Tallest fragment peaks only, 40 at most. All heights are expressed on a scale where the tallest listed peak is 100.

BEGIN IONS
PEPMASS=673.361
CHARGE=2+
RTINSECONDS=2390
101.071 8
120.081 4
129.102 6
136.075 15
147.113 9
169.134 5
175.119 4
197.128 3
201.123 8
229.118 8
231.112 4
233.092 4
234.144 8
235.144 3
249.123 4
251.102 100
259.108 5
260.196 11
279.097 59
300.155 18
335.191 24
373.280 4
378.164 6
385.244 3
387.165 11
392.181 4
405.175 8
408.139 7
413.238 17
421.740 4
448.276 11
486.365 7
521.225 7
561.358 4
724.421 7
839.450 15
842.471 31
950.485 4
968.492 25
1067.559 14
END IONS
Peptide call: EFQVPQEIISR, probability 90%
Calculated monoisotopic mass: 1344.7038 Da
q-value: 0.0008
Observed mass: 1344.707 Da
Order taken from the database: E1-Q3, P5-S10
Peak annotations: imm(Q) (101.071); imm(F) (120.081); y1 (175.119); a2 (249.123); b2-H2O (259.108); b3-H2O (387.165); b3 (405.175); y7^2+ (421.740); y7 (842.471); b9-NH3 (1067.559)
Another precursor seems to contribute: DYVEDYLITSK [z=2] - y1 (147.113); y2 (234.144); b2 (279.097); y3 (335.191); b3 (378.164); y4 (448.276); y5 (561.358); y6 (724.421); y7 (839.450); y8 (968.492)

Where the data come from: Species sampled: Arabidopsis thaliana. The peptides come from proteins digested with trypsin. The instrument in this experiment was LTQ; ions were fragmented by HCD.